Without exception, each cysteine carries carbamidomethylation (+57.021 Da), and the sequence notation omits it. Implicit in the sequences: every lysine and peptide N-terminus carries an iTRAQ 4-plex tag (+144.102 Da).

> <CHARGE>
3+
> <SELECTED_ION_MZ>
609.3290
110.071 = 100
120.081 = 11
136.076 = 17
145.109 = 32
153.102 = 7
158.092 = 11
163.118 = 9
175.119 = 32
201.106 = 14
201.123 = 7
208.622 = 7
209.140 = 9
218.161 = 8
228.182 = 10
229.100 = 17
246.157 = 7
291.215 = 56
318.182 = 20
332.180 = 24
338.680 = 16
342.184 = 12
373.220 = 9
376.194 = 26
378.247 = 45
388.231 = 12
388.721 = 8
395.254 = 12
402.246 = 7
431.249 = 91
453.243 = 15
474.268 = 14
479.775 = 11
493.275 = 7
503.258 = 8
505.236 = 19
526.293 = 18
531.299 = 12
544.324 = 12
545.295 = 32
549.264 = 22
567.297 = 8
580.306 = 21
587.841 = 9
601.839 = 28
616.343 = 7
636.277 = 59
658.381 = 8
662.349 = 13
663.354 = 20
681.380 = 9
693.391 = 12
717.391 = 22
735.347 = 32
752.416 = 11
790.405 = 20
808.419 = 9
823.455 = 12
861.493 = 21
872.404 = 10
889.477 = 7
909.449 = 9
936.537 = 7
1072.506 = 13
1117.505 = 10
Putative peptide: HLMHLELDISDSK [0.99]
Chemical formula: C74[13C]6H132N20[15N]2O24S
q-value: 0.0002
Protein match: NADPH--cytochrome P450 reductase (Por, P37040)
Position in protein: 299-311
Species: Mus musculus
Precursor neutral mass: 1824.965 Da
Residues whose order the peaks leave open: H1-L2
Peak identities: 110.071 = imm(H) | 291.215 = y(1) | 378.247 = y(2) | 145.109 = whole tag | 332.180 = b(4)++ | 580.306 = y(4) | 663.354 = b(4) | 790.405 = y(6)-H2O | 526.293 = b(3) | 453.243 = b(6)++ | 395.254 = b(2) | 693.391 = y(5) | 808.419 = y(6) | 388.721 = b(5)++ | 567.297 = b(8)++ | 493.275 = y(3)

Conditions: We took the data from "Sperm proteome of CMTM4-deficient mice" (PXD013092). The sample comes from Mus musculus. Sample conditions: material: sperm; itraq mix: Cmtm4 knockout and wild type. The digestion used trypsin. Spectra were acquired on Q Exactive.